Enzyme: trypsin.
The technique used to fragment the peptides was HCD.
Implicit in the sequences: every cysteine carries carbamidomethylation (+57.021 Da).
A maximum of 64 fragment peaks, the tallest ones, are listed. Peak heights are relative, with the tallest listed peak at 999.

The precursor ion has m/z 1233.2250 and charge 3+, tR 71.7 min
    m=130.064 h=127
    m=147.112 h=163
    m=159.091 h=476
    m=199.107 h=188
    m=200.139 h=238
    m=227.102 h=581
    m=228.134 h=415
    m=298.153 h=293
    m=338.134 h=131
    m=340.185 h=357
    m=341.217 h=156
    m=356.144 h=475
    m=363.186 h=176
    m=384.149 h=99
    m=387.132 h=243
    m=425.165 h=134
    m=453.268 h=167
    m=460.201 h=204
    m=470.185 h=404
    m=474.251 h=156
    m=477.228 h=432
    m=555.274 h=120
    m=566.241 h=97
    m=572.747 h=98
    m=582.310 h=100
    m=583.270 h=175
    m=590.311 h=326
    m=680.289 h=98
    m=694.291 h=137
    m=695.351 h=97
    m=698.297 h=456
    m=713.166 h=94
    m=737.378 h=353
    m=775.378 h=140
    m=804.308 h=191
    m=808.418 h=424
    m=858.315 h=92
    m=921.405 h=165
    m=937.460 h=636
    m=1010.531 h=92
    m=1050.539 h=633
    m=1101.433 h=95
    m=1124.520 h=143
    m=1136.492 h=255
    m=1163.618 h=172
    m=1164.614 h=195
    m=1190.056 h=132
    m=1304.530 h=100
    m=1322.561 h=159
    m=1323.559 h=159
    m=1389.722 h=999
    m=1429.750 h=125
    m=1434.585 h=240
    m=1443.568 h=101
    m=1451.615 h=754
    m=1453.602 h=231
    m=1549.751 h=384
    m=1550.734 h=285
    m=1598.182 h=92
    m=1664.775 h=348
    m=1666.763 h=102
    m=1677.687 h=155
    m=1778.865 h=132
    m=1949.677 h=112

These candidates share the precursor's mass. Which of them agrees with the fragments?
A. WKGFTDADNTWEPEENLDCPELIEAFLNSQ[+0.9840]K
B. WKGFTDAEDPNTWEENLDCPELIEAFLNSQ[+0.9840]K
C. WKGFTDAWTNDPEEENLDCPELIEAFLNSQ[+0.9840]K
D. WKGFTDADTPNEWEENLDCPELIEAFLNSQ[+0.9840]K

Result: A, WKGFTDADNTWEPEENLDCPELIEAFLNSQ[+0.9840]K.

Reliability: very strong, 98%
Interpreted peaks:
147.11 y1
159.09 Imm-W
199.11 internal-EP-CO
200.14 internal-NL-CO
227.10 internal-EP
228.13 internal-NL
298.15 b2-NH3
338.13 internal-EPE-H2O
340.19 internal-PEL
356.14 internal-EPE
363.19 y3
387.13 internal-CPE
453.27 internal-PELI
460.20 y4-NH3
470.19 internal-PEEN
477.23 y4
582.31 y10^2
583.27 internal-PEENL
590.31 y5
698.30 internal-PEENLD
737.38 y6
775.38 y13^2
808.42 y7
921.41 b8
937.46 y8
1050.54 y9
1136.49 b10
1163.62 y10
1164.61 y10 13C
1322.56 b11
1323.56 b11 13C
1389.72 y12
1434.59 b12-NH3
1451.62 b12
1549.75 y13
1664.78 y14